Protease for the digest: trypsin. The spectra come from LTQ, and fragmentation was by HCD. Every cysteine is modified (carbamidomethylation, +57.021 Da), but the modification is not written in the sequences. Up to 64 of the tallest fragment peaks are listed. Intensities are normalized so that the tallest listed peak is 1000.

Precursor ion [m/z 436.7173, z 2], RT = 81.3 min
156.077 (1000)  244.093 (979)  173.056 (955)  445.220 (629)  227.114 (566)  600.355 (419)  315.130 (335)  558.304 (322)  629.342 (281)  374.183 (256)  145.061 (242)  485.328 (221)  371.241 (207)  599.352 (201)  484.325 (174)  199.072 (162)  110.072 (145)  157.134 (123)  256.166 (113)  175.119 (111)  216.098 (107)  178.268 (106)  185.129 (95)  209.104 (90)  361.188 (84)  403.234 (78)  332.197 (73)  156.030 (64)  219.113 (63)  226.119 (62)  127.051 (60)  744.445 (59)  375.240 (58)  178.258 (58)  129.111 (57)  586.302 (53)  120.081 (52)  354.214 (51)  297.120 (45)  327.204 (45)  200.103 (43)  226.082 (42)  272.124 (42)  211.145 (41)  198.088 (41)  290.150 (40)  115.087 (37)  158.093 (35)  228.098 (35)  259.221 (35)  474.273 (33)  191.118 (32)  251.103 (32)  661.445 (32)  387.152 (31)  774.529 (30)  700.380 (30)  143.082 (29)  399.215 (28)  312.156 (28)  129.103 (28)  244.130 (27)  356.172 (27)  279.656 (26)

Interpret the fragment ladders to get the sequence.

The precursor at m/z 436.7173 with charge 2+ has a neutral mass of 871.420 Da.

From a start of water plus a proton (19.018), the y ions read from the C-terminal end:
y1 156.077: +137.059 = H
y2 227.114: +71.037 = A
y3 374.183: +147.069 = F
y4 445.220: +71.037 = A
y5 558.304: +113.084 = L/I
y6 629.342: +71.038 = A
y7 700.380: +71.038 = A
MH+ exceeds the last y ion by 172.05, corresponding to possibly D + G (order not shown)

b series | from N-terminus | start H+ (1.007):
b2 173.056: +172.049 = possibly D + G (order not shown)
b3 244.093: +71.037 = A
b4 315.130: +71.037 = A

Reading, N- to C-terminus: [172.049]AALAFAH (unresolved stretches are given as masses). Mass does not tell L from I, so L stands for either.

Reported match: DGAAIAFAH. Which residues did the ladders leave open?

DG weighs 172.048, for the gap of 172.049.
Its calculated mass is 871.419 Da, and the precursor gives 871.420.

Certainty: very high, 99%
Peak labels: 156.077 -> y1; 227.114 -> y2; 374.183 -> y3; 445.220 -> y4; 558.304 -> y5; 279.656 -> y5++; 629.342 -> y6; 700.380 -> y7; 173.056 -> b2; 244.093 -> b3; 315.130 -> b4; 209.104 -> y2-H2O; 356.172 -> y3-H2O; 226.082 -> b3-H2O; 297.120 -> b4-H2O; 145.061 -> a2; 216.098 -> a3; 115.087 -> internal AA-CO; 143.082 -> internal AA; 157.134 -> internal AI-CO; 185.129 -> internal AI; 191.118 -> internal AF-CO; 200.103 -> internal GAA; 219.113 -> internal AF; 256.166 -> internal AAI; 290.150 -> internal AFA; 327.204 -> internal AAIA; 332.197 -> internal IAF; 403.234 -> internal AIAF; 110.072 -> imm H; 120.081 -> imm F